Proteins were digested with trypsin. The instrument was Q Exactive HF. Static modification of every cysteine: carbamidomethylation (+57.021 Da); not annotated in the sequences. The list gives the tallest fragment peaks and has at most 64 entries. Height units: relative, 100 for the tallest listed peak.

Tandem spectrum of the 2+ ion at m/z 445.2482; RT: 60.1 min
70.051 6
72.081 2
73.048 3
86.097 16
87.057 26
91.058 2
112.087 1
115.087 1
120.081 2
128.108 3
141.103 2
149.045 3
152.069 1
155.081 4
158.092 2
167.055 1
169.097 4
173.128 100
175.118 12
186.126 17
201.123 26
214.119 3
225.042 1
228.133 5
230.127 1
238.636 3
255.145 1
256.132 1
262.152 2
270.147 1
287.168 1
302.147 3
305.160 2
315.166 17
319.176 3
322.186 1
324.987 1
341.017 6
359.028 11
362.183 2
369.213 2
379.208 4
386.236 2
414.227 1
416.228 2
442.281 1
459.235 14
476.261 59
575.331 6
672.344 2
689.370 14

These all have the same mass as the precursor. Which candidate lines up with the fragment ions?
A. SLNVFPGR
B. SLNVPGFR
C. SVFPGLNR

Best fit: B
Matched b and y ions per candidate: 8 for A, 10 for B and 1 for C.

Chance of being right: 0.99
Identified fragments: immonium V = 72.081, immonium L/I = 86.097, immonium R-NH3 = 112.087, immonium F = 120.081, internal-PG = 155.081, y1-NH3 = 158.092, a2 = 173.128, y1 = 175.118, b2 = 201.123, internal-NV = 214.119, internal-LN = 228.133, y4^2+ = 238.636, a3 = 287.168, y2-NH3 = 305.160, b3 = 315.166, y2 = 322.186, y3-NH3 = 362.183, y3 = 379.208, a4 = 386.236, b4 = 414.227, y4-NH3 = 459.235, y4 = 476.261, y5 = 575.331, y6-NH3 = 672.344, y6 = 689.370